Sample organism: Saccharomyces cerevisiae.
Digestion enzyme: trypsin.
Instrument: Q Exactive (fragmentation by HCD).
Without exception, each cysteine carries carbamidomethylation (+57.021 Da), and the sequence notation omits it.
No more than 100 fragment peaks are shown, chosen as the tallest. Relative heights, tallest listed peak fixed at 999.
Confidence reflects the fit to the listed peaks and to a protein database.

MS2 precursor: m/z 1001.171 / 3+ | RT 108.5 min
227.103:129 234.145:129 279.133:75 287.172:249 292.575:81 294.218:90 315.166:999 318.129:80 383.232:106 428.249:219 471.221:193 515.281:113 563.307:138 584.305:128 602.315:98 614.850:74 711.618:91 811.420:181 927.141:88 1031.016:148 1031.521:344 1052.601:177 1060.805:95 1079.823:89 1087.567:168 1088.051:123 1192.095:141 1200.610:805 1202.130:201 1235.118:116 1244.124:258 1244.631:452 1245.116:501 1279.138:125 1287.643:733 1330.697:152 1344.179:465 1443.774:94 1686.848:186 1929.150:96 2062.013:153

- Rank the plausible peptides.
  SNILSSPEISTWNEIYDKLFTSLESK
Certainty: very strong

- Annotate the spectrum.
  * 227.103 = PE internal
* 234.145 = y2
* 287.172 = a3
* 315.166 = b3
* 428.249 = b4
* 515.281 = b5
* 563.307 = y5
* 584.305 = b6-H2O
* 602.315 = b6
* 811.420 = y7
* 1031.016 = y17²⁺
* 1031.521 = y17²⁺+i
* 1052.601 = y9
* 1087.567 = y18²⁺
* 1192.095 = y20-NH3²⁺
* 1200.610 = y20²⁺
* 1235.118 = y21-H2O²⁺
* 1244.124 = y21²⁺
* 1244.631 = y21²⁺+i
* 1279.138 = y22-NH3²⁺
* 1287.643 = y22²⁺
* 1330.697 = y11
* 1344.179 = y23²⁺
* 1443.774 = y12
* 1686.848 = y14

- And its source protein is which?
  Deadenylation-dependent mRNA-decapping factor PAT1 (PAT1, P25644), residues 651 to 676.